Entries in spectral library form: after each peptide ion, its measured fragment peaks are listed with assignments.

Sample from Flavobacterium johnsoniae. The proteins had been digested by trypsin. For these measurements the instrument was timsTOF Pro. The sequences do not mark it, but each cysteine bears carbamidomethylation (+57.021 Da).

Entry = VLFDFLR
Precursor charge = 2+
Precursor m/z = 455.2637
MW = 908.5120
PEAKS
(271.175, 6) <y2-NH3>
(334.185, 4)
(374.239, 3)
(435.268, 18) <y3>
(437.281, 3)
(526.260, 2)
(535.278, 4)
(550.296, 21) <y4>
(636.338, 3)
(697.365, 100) <y5>
(699.763, 2)
(714.222, 1)
(745.354, 4)
(810.020, 3)
(810.446, 9) <y6>
(810.475, 2)
(811.453, 12)
Confidence: near certain, 99%

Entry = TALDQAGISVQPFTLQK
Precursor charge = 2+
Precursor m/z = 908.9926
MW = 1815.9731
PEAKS
(250.109, 3)
(283.140, 3)
(327.134, 4)
(344.197, 3)
(389.258, 8)
(401.207, 5) <b4>
(414.231, 3)
(429.196, 5)
(453.171, 3)
(489.309, 5) <y4>
(508.198, 5)
(512.227, 3) <b5-NH3>
(521.233, 3)
(527.281, 3)
(528.251, 9)
(529.277, 4)
(531.274, 3)
(532.770, 6)
(543.312, 4)
(564.263, 4)
(572.299, 4)
(582.286, 10) <b6-H2O>
(583.268, 3) <b6-NH3>
(586.291, 5)
(588.292, 3)
(592.259, 7)
(599.336, 3)
(600.298, 16) <b6>
(605.212, 3)
(614.809, 3)
(653.315, 3)
(657.312, 3)
(657.328, 6) <b7>
(691.374, 4)
(703.299, 3)
(709.393, 3)
(710.380, 3)
(733.425, 38) <y6>
(742.412, 3) <a8>
(747.402, 5)
(752.378, 5)
(754.388, 3)
(756.331, 3)
(766.407, 4) <y14^2>
(770.404, 14) <b8>
(811.431, 3)
(814.456, 4)
(857.438, 3) <b9>
(862.473, 3)
(862.499, 3)
(901.930, 3)
(902.480, 5)
(961.557, 3)
(1047.577, 33) <y9>
(1064.544, 17)
(1065.537, 22)
(1066.526, 3)
(1084.571, 10) <b11>
(1217.679, 5) <y11>
(1228.600, 4)
(1230.132, 3)
(1288.733, 17) <y12>
(1815.955, 53)
(1816.886, 100)
Confidence: near certain, 99%

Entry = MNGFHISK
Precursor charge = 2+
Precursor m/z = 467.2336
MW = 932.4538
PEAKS
(251.151, 14)
(282.105, 10)
(301.661, 15)
(318.115, 8)
(338.064, 7)
(342.156, 16) <b6-NH3^2>
(344.694, 14) <y6^2>
(347.224, 17)
(347.233, 8) <y3>
(352.139, 9)
(357.209, 8)
(381.110, 8)
(384.689, 10)
(385.174, 10) <b7-H2O^2>
(396.199, 15)
(401.713, 10) <y7^2>
(404.256, 9)
(405.221, 13)
(407.194, 11)
(407.210, 8)
(422.143, 18)
(422.178, 9)
(427.251, 13)
(428.190, 28)
(439.173, 8)
(450.179, 8) <b4>
(455.240, 9) <int(GFHI)>
(456.196, 10) <int(NGFH)>
(456.234, 18)
(457.181, 11)
(459.219, 22)
(484.254, 7)
(484.284, 37) <y4>
(500.165, 8)
(514.247, 9)
(518.310, 23)
(524.260, 8)
(532.249, 10)
(541.278, 22)
(543.213, 14)
(553.261, 11)
(560.244, 8)
(569.280, 36)
(574.266, 9)
(587.242, 11) <b5>
(594.342, 8)
(609.239, 10)
(631.358, 46) <y5>
(633.386, 8)
(639.278, 24)
(678.324, 8)
(688.375, 51) <y6>
(701.333, 9)
(707.372, 8)
(730.397, 23)
(745.393, 9)
(753.260, 9)
(758.391, 11)
(785.402, 21) <y7-NH3>
(802.417, 100) <y7>
(813.379, 10)
(813.397, 9)
(834.338, 8)
(849.417, 10)
Confidence: near certain, 99%